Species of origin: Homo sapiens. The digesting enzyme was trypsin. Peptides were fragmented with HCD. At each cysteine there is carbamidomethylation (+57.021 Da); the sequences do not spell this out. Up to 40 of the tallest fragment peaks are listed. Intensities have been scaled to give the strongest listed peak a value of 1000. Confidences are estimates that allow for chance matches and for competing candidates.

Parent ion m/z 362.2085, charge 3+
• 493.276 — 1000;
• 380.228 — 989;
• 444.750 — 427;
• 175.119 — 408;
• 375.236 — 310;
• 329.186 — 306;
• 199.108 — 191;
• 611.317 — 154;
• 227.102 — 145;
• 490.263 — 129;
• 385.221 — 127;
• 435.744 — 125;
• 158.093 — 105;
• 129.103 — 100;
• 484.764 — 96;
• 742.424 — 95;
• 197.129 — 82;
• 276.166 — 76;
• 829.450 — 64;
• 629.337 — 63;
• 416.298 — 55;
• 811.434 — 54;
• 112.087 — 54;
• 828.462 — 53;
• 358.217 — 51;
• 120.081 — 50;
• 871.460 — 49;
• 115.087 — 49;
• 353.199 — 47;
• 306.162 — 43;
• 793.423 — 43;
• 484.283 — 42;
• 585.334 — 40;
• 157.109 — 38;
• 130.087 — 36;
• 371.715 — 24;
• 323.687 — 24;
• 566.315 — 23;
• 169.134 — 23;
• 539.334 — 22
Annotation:
112.087: R-17 immonium
157.109: y1-18
158.093: y1-17
169.134: a2
175.119: y1
197.129: b2
199.108: int(PE-28)
227.102: int(PE)
276.166: y2
323.687: y5^2
329.186: y8^3
371.715: y6-17^2
375.236: y3
380.228: y6^2
385.221: int(IRD)
435.744: y7-18^2
444.750: y7^2
484.764: y8-17^2
490.263: y4
493.276: y8^2
611.317: int(PEIRD)
629.337: y5-17
742.424: y6-17
871.460: y7-17
First choice: VPEIRDVTR - confident
Theoretical neutral mass: 1083.6037 Da
Precursor mass error: +0.0 ppm
Share of listed intensity explained: 87%
From protein: RuvB-like 2 (RUVBL2, Q9Y230)
Order not shown by the fragments: none